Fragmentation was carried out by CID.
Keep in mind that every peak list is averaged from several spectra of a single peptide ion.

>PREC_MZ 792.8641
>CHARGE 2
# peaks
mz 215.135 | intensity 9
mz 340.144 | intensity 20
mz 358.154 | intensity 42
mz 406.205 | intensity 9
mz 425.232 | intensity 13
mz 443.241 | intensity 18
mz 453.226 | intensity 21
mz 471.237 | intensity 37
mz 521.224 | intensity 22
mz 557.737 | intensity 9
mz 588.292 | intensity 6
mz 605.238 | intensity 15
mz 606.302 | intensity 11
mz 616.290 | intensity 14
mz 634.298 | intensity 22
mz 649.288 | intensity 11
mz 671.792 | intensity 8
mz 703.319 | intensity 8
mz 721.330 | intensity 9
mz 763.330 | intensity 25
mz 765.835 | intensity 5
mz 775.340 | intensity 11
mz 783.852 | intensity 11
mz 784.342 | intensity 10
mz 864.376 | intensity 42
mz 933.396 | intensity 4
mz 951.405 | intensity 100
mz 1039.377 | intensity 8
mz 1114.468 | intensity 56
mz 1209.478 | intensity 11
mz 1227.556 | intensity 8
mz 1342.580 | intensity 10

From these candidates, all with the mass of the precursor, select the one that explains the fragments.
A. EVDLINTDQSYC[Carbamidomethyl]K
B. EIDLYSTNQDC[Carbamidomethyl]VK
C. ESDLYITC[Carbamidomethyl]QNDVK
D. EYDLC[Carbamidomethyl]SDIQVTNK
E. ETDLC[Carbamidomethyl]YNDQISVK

Option B, EIDLYSTNQDC[Carbamidomethyl]VK.

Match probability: 0.99
Identified fragments: 951.405 is y8 | 1114.468 is y9 | 358.154 is b3 | 864.376 is y7 | 471.237 is b4 | 763.330 is y6 | 634.298 is b5 | 453.226 is b4-H2O | 340.144 is b3-H2O | 443.241 is a4 | 616.290 is b5-H2O | 606.302 is a5 | 649.288 is y5 | 783.852 is parent-H2O++ | 1342.580 is y11 | 784.342 is parent-NH3++ | 406.205 is y3 | 721.330 is b6 | 215.135 is a2 | 557.737 is y9++ | 1227.556 is y10 | 671.792 is y11++ | 703.319 is b6-H2O | 933.396 is y8-H2O